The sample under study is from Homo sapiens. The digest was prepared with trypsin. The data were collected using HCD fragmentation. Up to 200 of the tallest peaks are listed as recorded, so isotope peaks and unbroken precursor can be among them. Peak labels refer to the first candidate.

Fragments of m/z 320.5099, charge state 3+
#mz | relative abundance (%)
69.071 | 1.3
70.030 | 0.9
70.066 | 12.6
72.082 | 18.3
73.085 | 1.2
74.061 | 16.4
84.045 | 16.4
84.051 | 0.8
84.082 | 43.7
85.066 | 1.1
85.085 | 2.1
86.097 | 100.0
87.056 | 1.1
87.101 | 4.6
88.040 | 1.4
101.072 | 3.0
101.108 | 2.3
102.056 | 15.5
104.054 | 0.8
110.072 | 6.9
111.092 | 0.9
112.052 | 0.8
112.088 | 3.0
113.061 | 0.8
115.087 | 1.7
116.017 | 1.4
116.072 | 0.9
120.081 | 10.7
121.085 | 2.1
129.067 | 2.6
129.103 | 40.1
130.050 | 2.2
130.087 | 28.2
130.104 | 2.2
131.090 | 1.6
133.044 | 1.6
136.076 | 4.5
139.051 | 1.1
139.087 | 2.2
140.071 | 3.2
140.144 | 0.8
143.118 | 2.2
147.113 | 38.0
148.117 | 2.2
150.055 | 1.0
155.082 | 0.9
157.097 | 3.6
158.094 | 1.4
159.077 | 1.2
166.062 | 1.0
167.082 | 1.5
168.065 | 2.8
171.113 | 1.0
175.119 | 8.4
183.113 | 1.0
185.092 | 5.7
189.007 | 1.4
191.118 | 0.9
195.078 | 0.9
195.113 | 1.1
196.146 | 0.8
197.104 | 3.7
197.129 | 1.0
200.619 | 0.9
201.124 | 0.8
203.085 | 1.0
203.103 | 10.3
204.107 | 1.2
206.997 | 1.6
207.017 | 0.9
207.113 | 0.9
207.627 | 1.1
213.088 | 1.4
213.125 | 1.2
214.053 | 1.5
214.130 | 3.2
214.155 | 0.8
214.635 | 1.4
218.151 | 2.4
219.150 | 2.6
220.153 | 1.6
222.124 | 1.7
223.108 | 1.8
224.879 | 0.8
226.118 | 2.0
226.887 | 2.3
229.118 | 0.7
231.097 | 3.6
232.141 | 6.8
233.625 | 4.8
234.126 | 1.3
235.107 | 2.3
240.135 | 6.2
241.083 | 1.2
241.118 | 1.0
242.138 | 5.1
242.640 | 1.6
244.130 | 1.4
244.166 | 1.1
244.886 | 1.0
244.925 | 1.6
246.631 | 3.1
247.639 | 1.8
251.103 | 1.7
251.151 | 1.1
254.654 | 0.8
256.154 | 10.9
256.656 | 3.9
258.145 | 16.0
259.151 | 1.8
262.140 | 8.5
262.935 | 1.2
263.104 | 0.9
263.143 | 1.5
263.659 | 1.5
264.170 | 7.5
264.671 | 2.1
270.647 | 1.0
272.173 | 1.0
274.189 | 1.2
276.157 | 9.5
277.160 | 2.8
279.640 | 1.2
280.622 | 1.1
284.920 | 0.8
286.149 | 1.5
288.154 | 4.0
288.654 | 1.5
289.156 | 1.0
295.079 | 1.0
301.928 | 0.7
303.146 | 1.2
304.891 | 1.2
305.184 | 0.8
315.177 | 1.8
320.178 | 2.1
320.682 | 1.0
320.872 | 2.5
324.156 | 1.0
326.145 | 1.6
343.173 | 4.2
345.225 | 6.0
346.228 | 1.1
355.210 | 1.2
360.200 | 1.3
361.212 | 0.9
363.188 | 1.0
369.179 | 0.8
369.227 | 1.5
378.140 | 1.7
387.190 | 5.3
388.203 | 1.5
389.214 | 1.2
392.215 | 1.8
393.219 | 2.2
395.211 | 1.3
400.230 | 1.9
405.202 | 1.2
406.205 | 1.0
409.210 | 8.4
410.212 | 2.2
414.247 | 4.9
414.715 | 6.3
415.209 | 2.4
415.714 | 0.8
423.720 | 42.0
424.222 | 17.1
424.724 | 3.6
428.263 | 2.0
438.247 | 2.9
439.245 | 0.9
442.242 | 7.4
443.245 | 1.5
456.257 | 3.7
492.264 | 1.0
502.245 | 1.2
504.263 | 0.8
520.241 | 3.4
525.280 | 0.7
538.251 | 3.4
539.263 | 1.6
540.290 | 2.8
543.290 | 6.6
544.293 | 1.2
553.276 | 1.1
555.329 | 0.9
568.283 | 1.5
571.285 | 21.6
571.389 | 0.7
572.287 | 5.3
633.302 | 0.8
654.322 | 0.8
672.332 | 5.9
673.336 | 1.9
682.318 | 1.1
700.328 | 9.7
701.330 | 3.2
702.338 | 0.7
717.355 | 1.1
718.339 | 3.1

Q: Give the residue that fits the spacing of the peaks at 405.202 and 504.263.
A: The spacing of 99.061 matches valine (V), whose residue mass is 99.068.

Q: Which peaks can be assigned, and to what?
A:
| m/z | ion |
|---|---|
| 147.113 | y1 +K |
| 74.061 | y1++ |
| 276.157 | y2 +E |
| 405.202 | y3 +E |
| 203.103 | y3++ |
| 504.263 | y4 +V |
| 395.211 | y6++ +RE |
| 423.720 | y7++ +G |
| 171.113 | b2 +LG |
| 456.257 | b4 +RE |
| 555.329 | b5 +V |
| 129.103 | y1-H2O |
| 130.087 | y1-NH3 |
| 258.145 | y2-H2O |
| 387.190 | y3-H2O |
| 414.715 | y7-H2O++ |
| 415.209 | y7-NH3++ |
| 438.247 | b4-H2O |
| 143.118 | a2 |
| 428.263 | a4 |
| 201.124 | internal-EV-CO |
| 214.130 | internal-GR |
| 229.118 | internal-EV |
| 343.173 | internal-GRE |
| 442.242 | internal-GREV |
| 72.082 | V immonium |
| 84.045 | E-H2O immonium |
| 84.082 | K-NH3 immonium |
| 86.097 | L/I immonium |
| 101.108 | K immonium |
| 102.056 | E immonium |
| 112.088 | R-NH3 immonium |
| 73.085 | V immonium isotope |
| 85.085 | K-NH3 immonium isotope |
| 87.101 | L/I immonium isotope |
| 130.104 | y1-H2O isotope |
| 131.090 | y1-NH3 isotope |
| 148.117 | y1 isotope |
| 259.151 | y2-H2O isotope |
| 277.160 | y2 isotope |
| 415.714 | y7-NH3++ isotope |
| 424.222 | y7++ isotope |
| 424.724 | y7++ 2nd isotope |
| 443.245 | internal-GREV isotope |

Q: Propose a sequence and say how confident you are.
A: LGREVEEK (confidence 0.99)

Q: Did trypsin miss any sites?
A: Missed after R3; count 1.

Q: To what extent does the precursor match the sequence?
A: m/z calculated: 320.5101. Resulting error: -0.5 ppm.

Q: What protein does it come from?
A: Lon protease homolog, mitochondrial (LONP1, P36776), residues 379 to 386.